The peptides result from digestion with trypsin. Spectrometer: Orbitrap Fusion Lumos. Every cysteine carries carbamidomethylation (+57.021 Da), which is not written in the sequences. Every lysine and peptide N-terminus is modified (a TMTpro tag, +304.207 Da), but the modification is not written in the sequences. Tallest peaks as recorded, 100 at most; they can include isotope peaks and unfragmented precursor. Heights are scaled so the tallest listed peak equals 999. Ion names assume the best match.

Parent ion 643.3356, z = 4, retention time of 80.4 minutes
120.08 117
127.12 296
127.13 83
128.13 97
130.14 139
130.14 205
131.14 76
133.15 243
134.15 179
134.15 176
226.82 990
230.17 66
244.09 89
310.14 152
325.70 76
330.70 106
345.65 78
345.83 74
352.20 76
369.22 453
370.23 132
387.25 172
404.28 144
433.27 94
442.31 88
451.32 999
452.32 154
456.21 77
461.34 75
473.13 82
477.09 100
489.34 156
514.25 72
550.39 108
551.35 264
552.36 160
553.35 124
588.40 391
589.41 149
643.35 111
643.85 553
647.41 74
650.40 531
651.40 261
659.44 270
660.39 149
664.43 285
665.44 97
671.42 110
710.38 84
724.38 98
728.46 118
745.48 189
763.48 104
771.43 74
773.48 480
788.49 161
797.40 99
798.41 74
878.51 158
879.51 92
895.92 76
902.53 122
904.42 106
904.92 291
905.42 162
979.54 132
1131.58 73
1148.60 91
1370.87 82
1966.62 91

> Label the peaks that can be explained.
ion	m/z
y1	451.32
y2	550.39
b1	404.28
b2	551.35
b3	664.43
b6	979.54
b13++	904.42
y3-NH3	647.41
imm. F	120.08
tag reporter	127.12
tag reporter	127.13
tag reporter	128.13
tag reporter	130.14
tag reporter	130.14
tag reporter	131.14
tag reporter	133.15
tag reporter	134.15
tag reporter	134.15
y1 M+1	452.32
b2 M+1	552.36
b3 M+1	665.44

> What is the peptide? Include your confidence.
VFIAEDLGCHMDDVNVK
Conf.: very high, 99%
Competing matches: n/a

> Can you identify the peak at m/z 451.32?
Ion y1 is the peak at m/z 451.32: the last residue (K), charge 1+.

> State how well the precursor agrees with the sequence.
The theoretical m/z is 643.3364, which gives an error of -1.3 ppm.